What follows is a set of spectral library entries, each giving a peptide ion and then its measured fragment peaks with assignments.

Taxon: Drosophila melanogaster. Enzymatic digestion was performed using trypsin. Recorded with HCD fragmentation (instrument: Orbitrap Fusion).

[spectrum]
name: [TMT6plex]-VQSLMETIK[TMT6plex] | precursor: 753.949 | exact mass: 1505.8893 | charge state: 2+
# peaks
peak(120.080, 26)
peak(173.149, 38)
peak(175.118, 61)
peak(175.156, 27)
peak(176.159, 53)
peak(186.152, 36)
peak(188.159, 62)
peak(217.133, 44)
peak(230.169, 999) tag ion
peak(245.127, 32)
peak(248.058, 91)
peak(248.180, 125)
peak(273.211, 37)
peak(301.243, 249) a(1)
peak(315.258, 54)
peak(316.164, 30)
peak(329.237, 309) b(1)
peak(343.253, 66)
peak(376.274, 625) y(1)
peak(429.301, 31) a(2)
peak(445.207, 35)
peak(447.311, 67)
peak(456.336, 38)
peak(457.296, 235) b(2)
peak(458.279, 29)
peak(489.358, 231) y(2)
peak(516.333, 65) a(3)
peak(544.328, 211) b(3)
peak(560.395, 33)
peak(590.406, 224) y(3)
peak(602.442, 33)
peak(629.416, 88) a(4)
peak(639.401, 52) b(4)-H2O
peak(657.411, 224) b(4)
peak(674.437, 36)
peak(689.327, 44)
peak(719.448, 148) y(4)
peak(731.485, 35)
peak(731.938, 29)
peak(744.944, 65) prec-H2O^2+
peak(788.451, 179) b(5)
peak(802.522, 54)
peak(850.488, 184) y(5)
peak(889.499, 36) a(6)
peak(917.494, 232) b(6)
peak(963.571, 77) y(6)
peak(974.508, 35)
peak(990.546, 35) a(7)
peak(1000.529, 57) b(7)-H2O
peak(1018.541, 175) b(7)
peak(1046.643, 35)
peak(1047.644, 39)
peak(1050.603, 151) y(7)
peak(1113.614, 55) b(8)-H2O
peak(1131.623, 67) b(8)
peak(1149.634, 27)
peak(1160.651, 29) y(8)-H2O
peak(1161.634, 43) y(8)-NH3
peak(1178.661, 159) y(8)
peak(1277.730, 72)
peak(1331.752, 40)
peak(1348.765, 193)
peak(1349.767, 291)
peak(1351.773, 193)
Probability correct: 0.99

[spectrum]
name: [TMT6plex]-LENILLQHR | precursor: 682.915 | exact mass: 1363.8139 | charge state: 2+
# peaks
peak(120.081, 50)
peak(136.076, 149)
peak(158.092, 67) y(1)-NH3
peak(173.150, 41)
peak(175.119, 501) y(1)
peak(176.160, 54)
peak(186.153, 40)
peak(188.160, 67)
peak(230.170, 999) tag ion
peak(248.181, 98)
peak(249.098, 42)
peak(252.145, 63)
peak(273.212, 71)
peak(295.151, 115) y(2)-NH3
peak(301.207, 90)
peak(312.177, 73) y(2)
peak(315.259, 191) a(1)
peak(343.254, 228) b(1)
peak(359.212, 67)
peak(376.275, 295)
peak(400.275, 125)
peak(406.183, 43)
peak(440.236, 45) y(3)
peak(440.804, 48)
peak(444.301, 40) a(2)
peak(472.296, 143) b(2)
peak(473.328, 69)
peak(497.283, 62)
peak(499.344, 95)
peak(513.359, 44)
peak(522.276, 121)
peak(547.344, 83)
peak(553.320, 48) y(4)
peak(565.318, 40)
peak(586.339, 233) b(3)
peak(612.428, 180)
peak(635.360, 100)
peak(650.385, 187)
peak(650.886, 337)
peak(652.897, 64)
peak(666.405, 87) y(5)
peak(671.429, 122) a(4)
peak(674.403, 154) prec-NH3^2+
peak(699.423, 293) b(4)
peak(702.378, 41)
peak(753.425, 47)
peak(763.419, 42)
peak(779.489, 52) y(6)
peak(812.508, 360) b(5)
peak(878.445, 66)
peak(893.531, 149) y(7)
peak(925.592, 215) b(6)
peak(942.618, 55)
peak(1022.574, 181) y(8)
peak(1053.650, 153) b(7)
peak(1135.657, 111)
peak(1142.637, 52)
peak(1145.644, 72)
peak(1189.669, 53)
peak(1190.662, 74)
peak(1192.675, 42)
peak(1206.695, 228)
peak(1207.694, 460)
peak(1209.702, 264)
Probability correct: 0.99

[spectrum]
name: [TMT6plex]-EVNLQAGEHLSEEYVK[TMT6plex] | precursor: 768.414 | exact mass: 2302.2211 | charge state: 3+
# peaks
peak(187.071, 47) internal GE
peak(217.082, 46) internal SE
peak(221.103, 99)
peak(223.155, 181) internal HL-CO
peak(230.170, 531) tag ion
peak(249.098, 50) internal EH-H2O
peak(251.150, 190) internal HL
peak(258.108, 46) internal AGE
peak(267.109, 84) internal EH
peak(306.119, 45) internal GEH-H2O
peak(324.130, 117) internal GEH
peak(331.218, 102) a(1)
peak(343.207, 144)
peak(346.124, 79) internal SEE
peak(351.721, 63)
peak(359.212, 319) b(1)
peak(367.172, 57)
peak(376.275, 869) y(1)
peak(395.167, 70) internal AGEH
peak(407.237, 120)
peak(430.286, 66) a(2)
peak(442.755, 115)
peak(458.281, 263) b(2)
peak(471.266, 48)
peak(475.344, 469) y(2)
peak(544.329, 54) a(3)
peak(572.324, 869) b(3)
peak(581.314, 71)
peak(590.320, 237)
peak(595.311, 67) b(9)-H2O^2+
peak(604.317, 519) b(9)^2+
peak(617.337, 44) y(8)^2+
peak(617.839, 52) y(8)^2+ iso1
peak(638.407, 477) y(3)
peak(646.861, 53)
peak(647.363, 57)
peak(657.413, 177) a(4)
peak(660.859, 88) b(10)^2+
peak(661.360, 98) b(10)^2+ iso1
peak(685.408, 555) b(4)
peak(695.370, 77) b(11)-H2O^2+
peak(695.871, 99) b(11)-H2O^2+ iso1
peak(702.435, 97)
peak(704.375, 82) b(11)^2+
peak(704.876, 95) b(11)^2+ iso1
peak(749.439, 65) y(4)-H2O
peak(760.392, 59)
peak(762.745, 49) prec-NH3^3+
peak(785.472, 107) a(5)
peak(813.467, 631) b(5)
peak(833.418, 52) b(13)^2+
peak(833.920, 108)
peak(878.483, 56) y(5)-H2O
peak(884.504, 317) b(6)
peak(896.493, 234) y(5)
peak(941.526, 385) b(7)
peak(965.516, 76) y(6)-H2O
peak(983.525, 914) y(6)
peak(1042.573, 248) a(8)
peak(1053.544, 74) b(8)-NH3
peak(1070.568, 999) b(8)
peak(1096.609, 309) y(7)
peak(1233.669, 41) y(8)
peak(1234.672, 46) y(8) iso1
Probability correct: 0.99

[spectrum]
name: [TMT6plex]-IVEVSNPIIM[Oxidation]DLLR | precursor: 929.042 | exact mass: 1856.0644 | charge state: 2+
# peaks
peak(120.081, 38)
peak(175.119, 270) y(1)
peak(176.159, 38)
peak(183.149, 69) internal PI-CO
peak(187.108, 55) internal VS
peak(188.160, 53)
peak(211.144, 53) internal PI
peak(229.118, 39) internal VE
peak(230.170, 999) tag ion
peak(271.176, 62) y(2)-NH3
peak(284.160, 88)
peak(288.202, 57) y(2)
peak(315.259, 411) a(1)
peak(342.213, 170)
peak(342.270, 45)
peak(343.254, 617) b(1)
peak(376.153, 50) internal IM[Oxidation]D
peak(376.275, 132)
peak(401.286, 478) y(3)
peak(414.291, 56)
peak(414.327, 60) a(2)
peak(427.252, 38)
peak(442.322, 310) b(2)
peak(470.307, 45)
peak(484.783, 46) y(8)-H2O^2+
peak(516.314, 67) y(4)
peak(543.370, 92) a(3)
peak(571.365, 578) b(3)
peak(599.351, 59) y(5)-CH4SO
peak(642.437, 65) a(4)
peak(670.433, 264) b(4)
peak(692.382, 38)
peak(712.436, 44) y(6)-CH4SO
peak(734.391, 42)
peak(739.455, 55) b(5)-H2O
peak(757.465, 211) b(5)
peak(805.465, 49)
peak(843.513, 103) a(6)
peak(847.476, 37)
peak(853.498, 119) b(6)-H2O
peak(869.010, 70)
peak(871.508, 521) b(6)
peak(888.034, 44)
peak(888.533, 55)
peak(897.040, 983) prec-CH4SO^2+
peak(918.549, 39)
peak(922.029, 53)
peak(922.572, 257) y(8)-CH4SO
peak(968.559, 59) b(7)
peak(987.573, 46)
peak(1036.616, 90) y(9)-CH4SO
peak(1053.650, 56) a(8)
peak(1081.645, 135) b(8)
peak(1123.645, 240) y(10)-CH4SO
peak(1166.732, 67) a(9)
peak(1194.729, 40) b(9)
peak(1222.713, 169) y(11)-CH4SO
peak(1351.756, 192) y(12)-CH4SO
peak(1392.786, 54) b(11)-CH4SO
peak(1450.825, 334) y(13)-CH4SO
peak(1563.908, 69)
peak(1634.943, 90)
peak(1635.947, 191)
peak(1637.953, 191)
Probability correct: 0.99

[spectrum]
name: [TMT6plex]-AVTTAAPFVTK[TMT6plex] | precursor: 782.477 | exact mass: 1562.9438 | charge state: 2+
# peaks
peak(173.150, 34)
peak(175.119, 30)
peak(176.160, 49)
peak(186.153, 44)
peak(188.160, 73)
peak(217.133, 60) internal PF-CO
peak(230.170, 999) tag ion
peak(245.128, 110) internal PF
peak(248.181, 44)
peak(273.212, 279) a(1)
peak(301.207, 718) b(1)
peak(344.196, 61) internal PFV
peak(372.280, 204) a(2)
peak(376.275, 420) y(1)
peak(400.275, 490) b(2)
peak(445.244, 34) internal PFVT
peak(457.297, 63)
peak(473.328, 59) a(3)
peak(477.323, 485) y(2)
peak(483.312, 44) b(3)-H2O
peak(490.318, 32)
peak(501.323, 328) b(3)
peak(558.344, 84)
peak(574.376, 85) a(4)
peak(576.391, 251) y(3)
peak(584.360, 132) b(4)-H2O
peak(596.298, 30)
peak(602.371, 417) b(4)
peak(629.381, 66)
peak(645.413, 125) a(5)
peak(655.397, 137) b(5)-H2O
peak(662.387, 36)
peak(663.387, 58)
peak(665.394, 63)
peak(667.335, 27)
peak(673.408, 708) b(5)
peak(700.419, 27)
peak(716.450, 80) a(6)
peak(719.429, 43)
peak(723.460, 80) y(4)
peak(744.445, 727) b(6)
peak(760.466, 26)
peak(760.967, 63)
peak(773.975, 48)
peak(802.502, 31) y(5)-H2O
peak(820.513, 910) y(5)
peak(891.550, 248) y(6)
peak(960.571, 28) a(8)
peak(962.586, 132) y(7)
peak(988.566, 93) b(8)
peak(1063.635, 89) y(8)
peak(1064.637, 98) y(8) iso1
peak(1087.634, 47) b(9)
peak(1088.637, 58) b(9) iso1
peak(1164.681, 115) y(9)
peak(1165.684, 136) y(9) iso1
peak(1189.684, 25)
peak(1263.751, 45) y(10)
peak(1264.754, 61) y(10) iso1
peak(1335.791, 38)
peak(1405.824, 37)
peak(1406.825, 114)
peak(1407.826, 131)
peak(1409.834, 128)
Probability correct: 0.99

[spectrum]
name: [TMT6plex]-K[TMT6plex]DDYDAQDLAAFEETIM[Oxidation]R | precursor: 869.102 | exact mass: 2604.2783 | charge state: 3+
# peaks
peak(120.081, 97) Imm-F
peak(158.092, 45) y(1)-NH3
peak(175.119, 203) y(1)
peak(188.160, 46)
peak(230.170, 620) tag ion
peak(248.180, 89)
peak(273.212, 43)
peak(277.118, 43) internal FE
peak(303.222, 43)
peak(315.259, 47)
peak(315.738, 44)
peak(343.254, 78)
peak(351.730, 237) b(2)^2+
peak(360.735, 48)
peak(376.275, 168)
peak(377.238, 93)
peak(409.244, 519) b(3)^2+
peak(414.291, 66)
peak(472.287, 106) y(4)-CH4SO
peak(497.282, 50)
peak(512.294, 42)
peak(540.301, 61)
peak(547.787, 44)
peak(548.289, 775) b(5)^2+
peak(583.808, 143) b(6)^2+
peak(592.321, 67)
peak(601.329, 127) y(5)-CH4SO
peak(633.839, 85)
peak(641.349, 54)
peak(647.837, 128) b(7)^2+
peak(669.343, 328)
peak(696.839, 60) b(8)-NH3^2+
peak(702.454, 48) b(2)
peak(704.849, 61)
peak(705.350, 999) b(8)^2+
peak(730.372, 115) y(6)-CH4SO
peak(754.432, 45)
peak(761.893, 154) b(9)^2+
peak(762.394, 210) b(9)^2+ iso1
peak(782.427, 317)
peak(797.410, 154) b(10)^2+
peak(797.912, 202) b(10)^2+ iso1
peak(817.481, 80) b(3)
peak(832.929, 91) b(11)^2+
peak(833.431, 131) b(11)^2+ iso1
peak(841.465, 120)
peak(848.101, 143)
peak(877.440, 193) y(7)-CH4SO
peak(938.445, 43)
peak(940.453, 60)
peak(941.445, 53) y(7)
peak(948.477, 262) y(8)-CH4SO
peak(1012.476, 52) y(8)
peak(1019.514, 302) y(9)-CH4SO
peak(1095.570, 98) b(5)
peak(1132.598, 176) y(10)-CH4SO
peak(1193.083, 75)
peak(1194.087, 81)
peak(1247.625, 103) y(11)-CH4SO
peak(1254.572, 53)
peak(1409.692, 50) b(8)
peak(1410.696, 51) b(8) iso1
peak(1446.719, 81) y(13)-CH4SO
peak(1447.722, 91) y(13)-CH4SO iso1
Probability correct: 0.99